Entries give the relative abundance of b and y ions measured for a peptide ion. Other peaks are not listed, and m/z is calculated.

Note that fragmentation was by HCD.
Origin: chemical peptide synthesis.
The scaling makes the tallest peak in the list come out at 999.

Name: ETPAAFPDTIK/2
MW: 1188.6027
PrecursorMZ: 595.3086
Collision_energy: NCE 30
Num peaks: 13
147.113 40 y1
231.098 60 b2
260.197 10 y2
361.245 70 y3
470.225 10 b5
476.271 10 y4
480.263 999 y9²⁺
530.787 20 y10²⁺
573.324 360 y5
720.393 260 y6
791.430 410 y7
862.467 290 y8
959.520 290 y9

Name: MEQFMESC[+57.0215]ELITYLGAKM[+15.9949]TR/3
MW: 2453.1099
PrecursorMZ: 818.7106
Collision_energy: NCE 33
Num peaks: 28
175.119 139 y1
212.105 23 y3²⁺
261.090 801 b2
276.167 93 y2
340.181 23 y6²⁺
389.149 859 b3
396.723 70 y7²⁺
423.202 139 y3
478.255 35 y8²⁺
528.779 174 y9²⁺
536.217 197 b4
551.297 139 y4
585.321 128 y10²⁺
622.334 116 y5
641.863 93 y11²⁺
679.356 837 y6
706.384 81 y12²⁺
786.400 163 y13²⁺
792.440 465 y7
829.916 383 y14²⁺
894.437 290 y15²⁺
955.503 534 y8
959.957 244 y16²⁺
1033.491 163 y17²⁺
1056.551 999 y9
1169.635 372 y10
1282.719 139 y11
1411.761 81 y12

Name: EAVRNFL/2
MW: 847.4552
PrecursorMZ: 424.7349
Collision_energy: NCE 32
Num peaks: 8
132.102 703 y1
201.087 185 b2
279.170 185 y2
549.314 629 y4
570.299 370 b5
648.383 999 y5
717.368 148 b6
719.420 629 y6

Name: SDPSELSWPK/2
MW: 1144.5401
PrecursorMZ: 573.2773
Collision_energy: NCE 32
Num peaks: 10
147.113 30 y1
203.066 100 b2
244.166 240 y2
430.245 60 y3
472.248 999 y8²⁺
517.277 80 y4
630.361 120 y5
759.404 180 y6
846.436 410 y7
943.488 240 y8